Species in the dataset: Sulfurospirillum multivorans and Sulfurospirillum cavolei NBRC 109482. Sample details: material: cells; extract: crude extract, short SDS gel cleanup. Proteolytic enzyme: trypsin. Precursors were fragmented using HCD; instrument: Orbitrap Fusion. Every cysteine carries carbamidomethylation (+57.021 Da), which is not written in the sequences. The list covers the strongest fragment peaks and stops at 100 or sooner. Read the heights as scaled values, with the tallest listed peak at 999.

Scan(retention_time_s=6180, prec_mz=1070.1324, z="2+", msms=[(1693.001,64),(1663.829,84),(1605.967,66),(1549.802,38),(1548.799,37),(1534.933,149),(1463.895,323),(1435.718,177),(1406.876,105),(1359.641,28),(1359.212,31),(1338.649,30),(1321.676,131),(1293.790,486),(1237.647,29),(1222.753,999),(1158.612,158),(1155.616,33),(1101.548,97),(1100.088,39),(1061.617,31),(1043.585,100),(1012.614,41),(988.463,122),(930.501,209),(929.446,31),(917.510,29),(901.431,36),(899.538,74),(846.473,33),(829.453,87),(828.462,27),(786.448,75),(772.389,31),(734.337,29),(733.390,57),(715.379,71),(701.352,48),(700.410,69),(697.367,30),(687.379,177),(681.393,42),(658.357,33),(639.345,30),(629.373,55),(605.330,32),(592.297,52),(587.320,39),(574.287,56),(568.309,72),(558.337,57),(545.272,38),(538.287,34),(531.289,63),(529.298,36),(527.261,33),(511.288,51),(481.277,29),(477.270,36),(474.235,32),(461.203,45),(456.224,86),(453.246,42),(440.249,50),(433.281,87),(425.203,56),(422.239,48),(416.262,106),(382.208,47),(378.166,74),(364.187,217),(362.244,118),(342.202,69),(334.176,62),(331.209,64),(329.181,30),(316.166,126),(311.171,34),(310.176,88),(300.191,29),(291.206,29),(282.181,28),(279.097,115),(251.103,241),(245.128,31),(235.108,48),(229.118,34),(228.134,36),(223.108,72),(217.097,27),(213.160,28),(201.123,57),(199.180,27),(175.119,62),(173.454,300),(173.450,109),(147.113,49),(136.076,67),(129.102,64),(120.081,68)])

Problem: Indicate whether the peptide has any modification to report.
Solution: No, there is none to report.

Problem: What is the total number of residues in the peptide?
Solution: Residues: 21.

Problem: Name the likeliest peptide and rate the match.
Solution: FSVLSAAGLAPLLLVGVDIQR [confident]

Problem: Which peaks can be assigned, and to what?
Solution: 120.081 [imm. F]; 175.119 [y1]; 201.123 [int. LS]; 213.160 [int. VL]; 217.097 [b2-H2O]; 229.118 [int. DI]; 235.108 [b2]; 282.181 [int. LAP]; 300.191 [int. SVL]; 316.166 [b3-H2O]; 334.176 [b3]; 416.262 [y3]; 531.289 [y4]; 587.320 [b6-H2O]; 605.330 [b6]; 658.357 [b7-H2O]; 687.379 [y6]; 715.379 [b8-H2O]; 733.390 [b8]; 786.448 [y7]; 828.462 [b9-H2O]; 846.473 [b9]; 899.538 [y8]; 917.510 [b10]; 1012.614 [y9]; 1061.617 [prec-NH3^2]; 1222.753 [y11]; 1293.790 [y12]; 1406.876 [y13]; 1463.895 [y14]; 1534.933 [y15]; 1605.967 [y16]; 1693.001 [y17]
Probable second peptide in the scan: SYLIDLNYDITEAANIGVR, charge 2, m/z 1070.55; its peaks: 251.103 [b2]; 331.209 [y3]; 364.187 [b3]; 477.270 [b4]; 558.337 [y5]; 592.297 [b5]; 629.373 [y6]; 700.410 [y7]; 829.453 [y8]; 930.501 [y9]; 1043.585 [y10]; 1158.612 [y11]; 1321.676 [y12]; 1435.718 [y13]; 1548.799 [y14]; 1663.829 [y15]